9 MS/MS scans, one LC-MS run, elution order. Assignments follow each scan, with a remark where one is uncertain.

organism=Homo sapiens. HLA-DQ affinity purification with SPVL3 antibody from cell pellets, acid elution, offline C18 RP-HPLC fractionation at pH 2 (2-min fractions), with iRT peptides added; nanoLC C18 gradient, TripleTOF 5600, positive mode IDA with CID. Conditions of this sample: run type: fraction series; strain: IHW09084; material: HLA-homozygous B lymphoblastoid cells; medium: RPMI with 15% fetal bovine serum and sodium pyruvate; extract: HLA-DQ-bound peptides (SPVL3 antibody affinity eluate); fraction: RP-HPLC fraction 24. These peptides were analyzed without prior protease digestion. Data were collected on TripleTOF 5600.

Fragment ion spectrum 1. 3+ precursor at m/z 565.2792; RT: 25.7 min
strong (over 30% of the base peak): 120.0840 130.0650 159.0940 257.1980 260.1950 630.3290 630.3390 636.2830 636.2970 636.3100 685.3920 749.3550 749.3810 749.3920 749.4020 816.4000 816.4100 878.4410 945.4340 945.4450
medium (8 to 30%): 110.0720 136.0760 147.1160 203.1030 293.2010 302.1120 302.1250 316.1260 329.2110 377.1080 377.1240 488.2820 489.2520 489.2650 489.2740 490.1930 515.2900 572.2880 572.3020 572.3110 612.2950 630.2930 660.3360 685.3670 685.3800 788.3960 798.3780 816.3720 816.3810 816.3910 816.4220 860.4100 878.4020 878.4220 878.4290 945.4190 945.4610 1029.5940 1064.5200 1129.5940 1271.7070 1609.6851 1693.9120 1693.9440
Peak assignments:
m/z 159.0940: imm. W
m/z 260.1950: y2
m/z 377.1080: int M(ox)ND
m/z 489.2650: y4
m/z 490.1930: int LM(ox)ND
m/z 515.2900: b4
m/z 572.3020: y5-CH4SO
m/z 630.3290: b5
m/z 636.2970: y5
m/z 685.3800: y6-CH4SO
m/z 749.3810: y6
m/z 798.3780: b6-H2O
m/z 816.4000: b6
m/z 860.4100: y7-H2O
m/z 878.4290: y7
m/z 945.4450: b7
m/z 1064.5200: y8
Matches:
- KTVWDWELM(ox)NDIK: almost certain, 99%
Molecular formula: C77H116N18O23S; Calculated monoisotopic mass: 1692.8181 Da; Taxon: Homo sapiens

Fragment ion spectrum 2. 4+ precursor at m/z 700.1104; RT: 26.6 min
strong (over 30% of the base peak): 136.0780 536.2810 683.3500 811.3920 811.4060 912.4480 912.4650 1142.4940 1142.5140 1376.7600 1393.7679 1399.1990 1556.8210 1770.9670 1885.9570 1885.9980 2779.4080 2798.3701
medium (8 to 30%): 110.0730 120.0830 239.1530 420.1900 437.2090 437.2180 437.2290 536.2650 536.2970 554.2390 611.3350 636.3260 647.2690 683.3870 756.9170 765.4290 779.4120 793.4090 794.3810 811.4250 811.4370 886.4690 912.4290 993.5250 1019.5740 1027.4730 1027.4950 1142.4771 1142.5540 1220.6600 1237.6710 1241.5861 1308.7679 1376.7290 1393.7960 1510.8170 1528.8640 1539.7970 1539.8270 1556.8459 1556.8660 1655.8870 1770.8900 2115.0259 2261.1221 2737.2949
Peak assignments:
m/z 120.0830: imm. F
m/z 136.0780: imm. Y
m/z 420.1900: y3-NH3
m/z 437.2180: y3
m/z 536.2810: y4
m/z 636.3260: b6-NH3
m/z 683.3500: y5
m/z 793.4090: y6-H2O
m/z 794.3810: y6-NH3
m/z 811.4060: y6
m/z 912.4650: y7
m/z 1027.4950: y8
m/z 1142.5140: y9
m/z 1220.6600: b11-NH3
m/z 1237.6710: b11
m/z 1241.5861: y10
m/z 1376.7600: b13-NH3
m/z 1393.7679: b13
m/z 1539.8270: b14-NH3
m/z 1556.8459: b14
m/z 1655.8870: b15
m/z 1770.9670: b16
m/z 1885.9570: b17
Matches:
- RPGRGEPRFIAVGYVDDTQFVRFD: highly likely, 90%
Molecular formula: C126H189N37O36; Calculated monoisotopic mass: 2796.4096 Da; Taxon: Homo sapiens

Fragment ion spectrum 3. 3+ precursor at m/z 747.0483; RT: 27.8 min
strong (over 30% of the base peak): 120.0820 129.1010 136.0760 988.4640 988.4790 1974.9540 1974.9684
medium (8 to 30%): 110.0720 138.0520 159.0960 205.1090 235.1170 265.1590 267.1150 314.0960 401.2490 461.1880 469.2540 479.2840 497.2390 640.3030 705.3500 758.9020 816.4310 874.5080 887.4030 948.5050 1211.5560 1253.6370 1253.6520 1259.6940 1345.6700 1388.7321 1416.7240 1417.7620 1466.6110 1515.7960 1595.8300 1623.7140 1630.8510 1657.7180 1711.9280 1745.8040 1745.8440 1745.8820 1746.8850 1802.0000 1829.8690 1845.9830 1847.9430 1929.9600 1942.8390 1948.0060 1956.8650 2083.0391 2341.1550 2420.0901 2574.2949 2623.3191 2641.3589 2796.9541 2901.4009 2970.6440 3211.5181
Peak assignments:
m/z 120.0820: imm. F
m/z 136.0760: imm. Y
m/z 265.1590: y2
m/z 497.2390: b5
m/z 1211.5560: y11-H2O
m/z 1253.6520: b12
m/z 1388.7321: a13
m/z 1416.7240: b13
m/z 1515.7960: b14
m/z 1630.8510: b15
m/z 1745.8440: b16
m/z 1829.8690: b17-NH3
m/z 1974.9684: b18
Matches:
- PGRGEPRFISVGYVDDTQFV: more likely than not, 80%
- something unlisted: less likely, 20%

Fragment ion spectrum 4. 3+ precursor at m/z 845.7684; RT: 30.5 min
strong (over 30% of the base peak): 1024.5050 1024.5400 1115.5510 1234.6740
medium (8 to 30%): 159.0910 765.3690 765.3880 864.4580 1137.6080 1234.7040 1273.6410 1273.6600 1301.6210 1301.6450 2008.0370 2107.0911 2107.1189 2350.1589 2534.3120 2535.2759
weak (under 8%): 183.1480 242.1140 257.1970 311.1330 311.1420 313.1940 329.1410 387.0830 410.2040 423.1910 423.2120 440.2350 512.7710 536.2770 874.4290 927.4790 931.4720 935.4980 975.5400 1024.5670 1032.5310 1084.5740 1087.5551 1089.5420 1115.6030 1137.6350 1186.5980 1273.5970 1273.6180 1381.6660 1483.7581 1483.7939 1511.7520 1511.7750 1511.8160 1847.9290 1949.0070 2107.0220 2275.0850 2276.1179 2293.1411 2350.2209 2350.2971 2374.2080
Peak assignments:
m/z 159.0910: imm. W
m/z 242.1140: b3
m/z 311.1330: b4-H2O
m/z 329.1410: b4
m/z 410.2040: b5-H2O
m/z 512.7710: y10++
m/z 927.4790: y9
m/z 931.4720: y17++
m/z 1024.5400: y10
m/z 1032.5310: b19++
m/z 1087.5551: a11
m/z 1115.5510: b11
m/z 1137.6350: y11
m/z 1234.6740: y12
m/z 1273.6410: a12
m/z 1301.6450: b12
m/z 1381.6660: b13-NH3
m/z 1511.7750: b14
m/z 2276.1179: b21
m/z 2535.2759: precursor
Matches:
- SPGSVVFRNGNWPIPGERIPDVAA: highly likely, 90%
Molecular formula: C114H175N33O33; Calculated monoisotopic mass: 2534.3030 Da; Taxon: Homo sapiens

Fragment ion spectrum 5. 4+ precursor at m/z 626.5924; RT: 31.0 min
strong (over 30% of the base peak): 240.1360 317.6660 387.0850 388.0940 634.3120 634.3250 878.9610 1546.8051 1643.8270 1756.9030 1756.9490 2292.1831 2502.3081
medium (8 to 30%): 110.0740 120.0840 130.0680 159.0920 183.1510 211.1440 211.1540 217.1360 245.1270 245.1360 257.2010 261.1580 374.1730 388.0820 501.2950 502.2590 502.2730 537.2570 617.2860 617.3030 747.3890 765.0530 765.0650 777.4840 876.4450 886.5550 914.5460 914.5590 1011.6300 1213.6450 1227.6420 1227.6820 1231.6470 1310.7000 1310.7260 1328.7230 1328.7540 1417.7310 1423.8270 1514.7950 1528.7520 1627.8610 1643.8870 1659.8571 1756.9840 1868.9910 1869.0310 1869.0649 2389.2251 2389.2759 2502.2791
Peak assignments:
m/z 110.0740: imm. H
m/z 159.0920: imm. W
m/z 183.1510: a2
m/z 211.1440: b2
m/z 261.1580: y2
m/z 317.6660: y5++
m/z 374.1730: int PFE
m/z 537.2570: y4
m/z 617.2860: y5-NH3
m/z 634.3250: y5
m/z 747.3890: y6
m/z 765.0650: y19+++
m/z 876.4450: y7
m/z 878.9610: b15++
m/z 1423.8270: b13-H2O
m/z 1756.9490: b15
Matches:
- IPPILRPSLHSETWEIPFEKN: highly likely, 90%
Molecular formula: C117H179N29O32; Calculated monoisotopic mass: 2502.3271 Da; Taxon: Homo sapiens

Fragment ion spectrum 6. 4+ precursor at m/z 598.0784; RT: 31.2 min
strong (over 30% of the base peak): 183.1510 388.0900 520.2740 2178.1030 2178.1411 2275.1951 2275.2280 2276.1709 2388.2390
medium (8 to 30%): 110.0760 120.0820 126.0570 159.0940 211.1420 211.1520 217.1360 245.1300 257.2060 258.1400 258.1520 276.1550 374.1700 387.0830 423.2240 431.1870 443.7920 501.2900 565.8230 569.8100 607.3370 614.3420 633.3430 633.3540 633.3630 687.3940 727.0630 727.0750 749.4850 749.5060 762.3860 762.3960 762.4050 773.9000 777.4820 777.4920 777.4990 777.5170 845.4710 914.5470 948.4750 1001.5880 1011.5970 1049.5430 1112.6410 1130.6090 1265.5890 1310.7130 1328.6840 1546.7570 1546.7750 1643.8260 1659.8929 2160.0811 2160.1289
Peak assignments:
m/z 120.0820: imm. F
m/z 159.0940: imm. W
m/z 183.1510: a2
m/z 211.1420: b2
m/z 258.1400: y2-H2O
m/z 276.1550: y2
m/z 374.1700: int PFE
m/z 423.2240: y3
m/z 520.2740: y4
m/z 569.8100: y19++++
m/z 633.3630: y5
m/z 727.0630: y18+++
m/z 762.4050: y6
m/z 948.4750: y7
m/z 1049.5430: y8
m/z 1265.5890: y10
m/z 2276.1709: y19
Matches:
- IPPILRPSLHSETWEIPFEK: almost certain, 99%
Molecular formula: C113H173N27O30; Calculated monoisotopic mass: 2388.2842 Da; Taxon: Homo sapiens

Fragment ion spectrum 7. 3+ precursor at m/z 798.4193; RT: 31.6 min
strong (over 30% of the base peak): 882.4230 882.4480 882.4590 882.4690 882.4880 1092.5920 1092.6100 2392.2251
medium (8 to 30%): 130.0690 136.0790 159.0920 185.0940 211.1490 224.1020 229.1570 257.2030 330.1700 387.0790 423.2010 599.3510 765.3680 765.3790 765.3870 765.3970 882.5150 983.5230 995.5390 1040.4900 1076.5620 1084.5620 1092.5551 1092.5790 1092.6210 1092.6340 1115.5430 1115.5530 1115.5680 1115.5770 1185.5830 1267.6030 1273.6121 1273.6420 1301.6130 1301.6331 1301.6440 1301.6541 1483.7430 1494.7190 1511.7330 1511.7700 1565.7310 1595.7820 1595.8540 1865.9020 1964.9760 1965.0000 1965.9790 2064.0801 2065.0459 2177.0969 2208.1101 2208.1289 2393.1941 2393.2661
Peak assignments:
m/z 159.0920: imm. W
m/z 185.0940: b2
m/z 224.1020: b3-H2O
m/z 330.1700: y3
m/z 599.3510: y5
m/z 882.4690: y8
m/z 983.5230: y17++
m/z 995.5390: y9
m/z 1076.5620: y19++
m/z 1092.6100: y10
m/z 1115.5530: b11
m/z 1273.6420: a12
m/z 1301.6331: b12
m/z 1494.7190: b14-NH3
m/z 1511.7700: b14
m/z 2064.0801: b19
Matches:
- SPGSVVFRNGNWPIPGERIPDV: highly likely, 90%
Molecular formula: C108H165N31O31; Calculated monoisotopic mass: 2392.2288 Da; Taxon: Homo sapiens

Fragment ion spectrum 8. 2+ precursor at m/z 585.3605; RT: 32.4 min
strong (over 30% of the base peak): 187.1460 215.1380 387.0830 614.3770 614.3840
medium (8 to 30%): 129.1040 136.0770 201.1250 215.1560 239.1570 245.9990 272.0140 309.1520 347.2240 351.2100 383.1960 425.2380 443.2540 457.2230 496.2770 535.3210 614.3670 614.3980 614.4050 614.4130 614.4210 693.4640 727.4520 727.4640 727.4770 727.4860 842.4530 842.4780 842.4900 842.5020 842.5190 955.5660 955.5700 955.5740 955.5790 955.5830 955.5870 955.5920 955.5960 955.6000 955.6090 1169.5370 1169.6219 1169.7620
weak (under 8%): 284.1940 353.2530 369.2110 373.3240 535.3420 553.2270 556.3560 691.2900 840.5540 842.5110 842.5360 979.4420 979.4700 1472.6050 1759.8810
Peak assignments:
m/z 187.1460: a2
m/z 215.1380: b2
m/z 347.2240: y3
m/z 369.2110: int PGIT
m/z 383.1960: int DLPG
m/z 425.2380: b4-H2O
m/z 443.2540: b4
m/z 614.3840: y6
m/z 727.4770: y7
m/z 842.5020: y8
m/z 955.5830: y9
Matches:
- TLIDLPGITKV: highly likely, 95%
Molecular formula: C54H96N12O16; Calculated monoisotopic mass: 1168.7067 Da

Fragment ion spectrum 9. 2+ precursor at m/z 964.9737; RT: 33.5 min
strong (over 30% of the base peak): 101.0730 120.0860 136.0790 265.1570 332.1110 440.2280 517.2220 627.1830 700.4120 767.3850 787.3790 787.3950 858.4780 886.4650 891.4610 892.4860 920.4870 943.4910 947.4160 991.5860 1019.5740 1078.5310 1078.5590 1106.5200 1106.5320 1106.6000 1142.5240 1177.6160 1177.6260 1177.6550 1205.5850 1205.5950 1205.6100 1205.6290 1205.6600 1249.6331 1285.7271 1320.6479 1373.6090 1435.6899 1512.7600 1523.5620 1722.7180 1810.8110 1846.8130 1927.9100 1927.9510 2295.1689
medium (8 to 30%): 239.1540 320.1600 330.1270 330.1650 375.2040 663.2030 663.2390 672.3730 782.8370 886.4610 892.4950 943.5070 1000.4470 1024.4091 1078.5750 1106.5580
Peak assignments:
m/z 265.1570: y2
m/z 375.2040: y3-H2O
m/z 440.2280: b4
m/z 787.3950: b7
m/z 858.4780: a8
m/z 886.4650: b8
m/z 943.5070: b9
m/z 1078.5590: a10
m/z 1106.5580: b10
m/z 1142.5240: y10
m/z 1177.6260: a11
m/z 1205.6290: b11
m/z 1320.6479: b12
m/z 1435.6899: b13
Matches:
- GEPRFISVGYVDDTQFV: almost certain, 99%
Molecular formula: C88H129N21O28; Calculated monoisotopic mass: 1927.9316 Da